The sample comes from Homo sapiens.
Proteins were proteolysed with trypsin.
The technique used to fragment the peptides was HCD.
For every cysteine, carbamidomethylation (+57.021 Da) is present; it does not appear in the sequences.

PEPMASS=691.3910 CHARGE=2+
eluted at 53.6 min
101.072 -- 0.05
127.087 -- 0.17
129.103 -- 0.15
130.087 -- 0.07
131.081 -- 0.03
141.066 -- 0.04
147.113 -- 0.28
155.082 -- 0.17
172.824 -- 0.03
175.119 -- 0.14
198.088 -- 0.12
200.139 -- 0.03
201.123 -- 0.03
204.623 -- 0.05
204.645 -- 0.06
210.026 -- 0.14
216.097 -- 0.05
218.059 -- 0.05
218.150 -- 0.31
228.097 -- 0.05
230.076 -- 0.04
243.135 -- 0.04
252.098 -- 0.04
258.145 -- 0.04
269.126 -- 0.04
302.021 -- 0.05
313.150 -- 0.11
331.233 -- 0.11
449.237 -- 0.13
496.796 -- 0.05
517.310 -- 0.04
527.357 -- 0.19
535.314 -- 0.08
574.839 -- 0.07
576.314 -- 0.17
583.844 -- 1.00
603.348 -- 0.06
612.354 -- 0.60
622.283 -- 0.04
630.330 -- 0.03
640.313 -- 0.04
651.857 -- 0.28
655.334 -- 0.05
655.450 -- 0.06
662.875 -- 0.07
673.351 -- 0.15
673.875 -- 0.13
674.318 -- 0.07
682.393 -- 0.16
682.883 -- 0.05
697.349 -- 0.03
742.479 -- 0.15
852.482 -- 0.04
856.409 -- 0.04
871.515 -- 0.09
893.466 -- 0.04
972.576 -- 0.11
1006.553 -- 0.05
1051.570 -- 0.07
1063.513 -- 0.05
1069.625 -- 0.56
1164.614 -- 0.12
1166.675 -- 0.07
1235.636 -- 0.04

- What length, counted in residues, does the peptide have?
  The peptide is 14 residues long.

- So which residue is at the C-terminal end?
  The residue is lysine (K).

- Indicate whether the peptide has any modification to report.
  The answer is no.

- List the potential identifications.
  GTGPPTESKPVIAK
Est. probability: 0.99

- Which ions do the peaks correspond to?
  127.09 -> internal GP-CO; 129.10 -> y1-H2O; 130.09 -> y1-NH3; 131.08 -> a2; 141.07 -> b2-H2O; 147.11 -> y1; 155.08 -> internal GP; 198.09 -> b3-H2O; 200.14 -> y2-H2O; 201.12 -> y2-NH3; 216.10 -> b3; 218.15 -> y2; 313.15 -> b4; 331.23 -> y3; 527.36 -> y5; 535.31 -> y10^2; 574.84 -> y11-H2O^2; 583.84 -> y11^2; 603.35 -> y12-H2O^2; 612.35 -> y12^2; 622.28 -> b7-H2O; 655.45 -> y6; 662.88 -> y13^2; 682.39 -> precursor-H2O^2; 682.88 -> precursor-NH3^2; 742.48 -> y7; 871.52 -> y8; 972.58 -> y9; 1069.63 -> y10; 1164.61 -> b12; 1166.68 -> y11

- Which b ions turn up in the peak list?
  b3, b4 and b12.

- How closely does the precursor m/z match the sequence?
  Error +4.5 ppm vs. calculated m/z 691.3879.

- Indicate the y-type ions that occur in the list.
  y1, y2, y3, y5, y6, y7, y8, y9, y10, y11, y12 and y13.